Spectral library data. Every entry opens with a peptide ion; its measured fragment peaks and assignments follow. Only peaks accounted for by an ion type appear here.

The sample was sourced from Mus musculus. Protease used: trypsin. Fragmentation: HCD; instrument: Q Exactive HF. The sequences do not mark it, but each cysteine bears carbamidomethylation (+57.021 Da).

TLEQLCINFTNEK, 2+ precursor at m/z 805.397
120.081	173	immonium F
129.103	100	y1-H2O
133.043	163	immonium C(cam)
147.113	96	y1
187.144	999	a2
197.129	78	b2-H2O
215.139	570	b2
230.115	79	EQ-CO internal
240.097	235	EQ-H2O internal
243.135	81	LE internal
258.109	232	EQ internal
258.145	76	y2-H2O
276.157	78	y2
344.181	105	b3
390.198	134	y3
472.239	90	b4
491.245	182	y4
638.313	127	y5
752.359	279	y6
865.447	176	y7
1025.471	348	y8
1138.559	187	y9
Chance of being right: 99%

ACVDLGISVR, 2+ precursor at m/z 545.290
175.119	409	y1
204.080	365	a2
232.074	999	b2
361.221	224	y3
375.132	143	CVD internal
474.304	129	y4
531.327	651	y5
644.408	664	y6
759.435	950	y7
858.504	764	y8
Chance of being right: 99%